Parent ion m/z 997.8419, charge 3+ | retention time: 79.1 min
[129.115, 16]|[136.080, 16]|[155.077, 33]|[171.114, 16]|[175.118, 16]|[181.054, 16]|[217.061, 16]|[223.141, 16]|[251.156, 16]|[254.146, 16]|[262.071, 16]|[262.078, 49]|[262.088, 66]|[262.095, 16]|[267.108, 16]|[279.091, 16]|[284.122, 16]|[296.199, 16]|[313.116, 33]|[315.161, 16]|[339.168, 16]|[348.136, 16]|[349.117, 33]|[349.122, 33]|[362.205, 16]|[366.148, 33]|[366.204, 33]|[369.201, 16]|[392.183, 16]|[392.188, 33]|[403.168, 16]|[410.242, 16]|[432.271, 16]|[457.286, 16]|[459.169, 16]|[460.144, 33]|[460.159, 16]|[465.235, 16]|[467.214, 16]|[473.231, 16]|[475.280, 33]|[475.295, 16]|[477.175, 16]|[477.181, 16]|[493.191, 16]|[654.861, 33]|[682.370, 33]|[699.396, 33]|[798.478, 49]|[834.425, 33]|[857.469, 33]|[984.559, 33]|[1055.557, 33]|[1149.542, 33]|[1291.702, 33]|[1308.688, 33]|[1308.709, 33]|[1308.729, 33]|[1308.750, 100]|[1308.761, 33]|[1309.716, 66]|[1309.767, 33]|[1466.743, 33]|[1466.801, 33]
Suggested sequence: M[Oxidation]NSQVSSLSLYDIAGTPGVAADVSHINTK
P(correct): 90%
Modifications: oxidation on M1
Formula: C127H207N35O46S
Precursor mass error: +12.8 ppm
Intensity explained: 19%
Precursor neutral mass: 2990.504 Da
Residues whose order the peaks leave open: M1-N2, V5-A14, G15-T16, P17-V19, A20-H25, N27-K29
Peak annotations:
ion	m/z
b2	262.09
b3	349.12
y3	362.21
b4-H2O	459.17
b4-NH3	460.14
y4	475.30
b4	477.18
y13^2	654.86
y10	1055.56
y13	1308.69
y15	1466.74

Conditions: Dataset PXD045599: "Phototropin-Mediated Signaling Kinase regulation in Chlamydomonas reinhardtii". This sample is of Chlamydomonas reinhardtii origin. The digesting enzyme was trypsin. Source instrument: TripleTOF 5600.